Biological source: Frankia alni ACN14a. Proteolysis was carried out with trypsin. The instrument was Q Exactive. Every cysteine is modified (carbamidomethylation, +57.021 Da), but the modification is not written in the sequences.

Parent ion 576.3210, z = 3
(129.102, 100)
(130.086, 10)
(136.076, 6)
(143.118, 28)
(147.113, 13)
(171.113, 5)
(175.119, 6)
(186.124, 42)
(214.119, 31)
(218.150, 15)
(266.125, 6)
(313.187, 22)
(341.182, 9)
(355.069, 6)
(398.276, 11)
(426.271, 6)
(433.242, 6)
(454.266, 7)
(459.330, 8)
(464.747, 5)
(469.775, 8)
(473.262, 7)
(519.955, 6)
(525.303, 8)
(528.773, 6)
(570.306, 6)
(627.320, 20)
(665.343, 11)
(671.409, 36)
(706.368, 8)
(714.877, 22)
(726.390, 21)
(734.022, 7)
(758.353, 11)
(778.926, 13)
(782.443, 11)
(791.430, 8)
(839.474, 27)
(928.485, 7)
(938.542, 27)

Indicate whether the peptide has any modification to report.
No, none.

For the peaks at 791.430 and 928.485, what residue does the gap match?
The distance between the peaks is 137.055, which fits the residue mass of histidine (H), 137.059.

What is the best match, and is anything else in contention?
* GLKVETYHQPDKIAK	very high, 99%

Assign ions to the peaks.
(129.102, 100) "y1-H2O"
(130.086, 10) "y1-NH3"
(136.076, 6) "imm(Y)"
(143.118, 28) "a2"
(147.113, 13) "y1"
(171.113, 5) "b2"
(175.119, 6) "?"
(186.124, 42) "?"
(214.119, 31) "?"
(218.150, 15) "y2"
(266.125, 6) "?"
(313.187, 22) "?"
(341.182, 9) "int(PDK)"
(355.069, 6) "?"
(398.276, 11) "b4"
(426.271, 6) "?"
(433.242, 6) "?"
(454.266, 7) "int(PDKI)"
(459.330, 8) "y4"
(464.747, 5) "b8(2+)"
(469.775, 8) "?"
(473.262, 7) "?"
(519.955, 6) "?"
(525.303, 8) "int(PDKIA)"
(528.773, 6) "b9(2+)"
(570.306, 6) "?"
(627.320, 20) "?"
(665.343, 11) "y11(2+)"
(671.409, 36) "y6"
(706.368, 8) "y12-NH3(2+)"
(714.877, 22) "y12(2+)"
(726.390, 21) "?"
(734.022, 7) "?"
(758.353, 11) "?"
(778.926, 13) "y13(2+)"
(782.443, 11) "y7-NH3"
(791.430, 8) "b7"
(839.474, 27) "?"
(928.485, 7) "b8"
(938.542, 27) "?"

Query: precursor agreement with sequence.
The calculated m/z equals 576.3211; accordingly, the error equals -0.1 ppm.

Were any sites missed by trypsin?
Cleavage did not occur after K3 and K12; the total is 2.

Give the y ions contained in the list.
y1, y2, y4, y6, y11, y12 and y13.

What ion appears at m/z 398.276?
mz=398.276; ion=b4; description=the first 4 residues (GLKV), charge 1+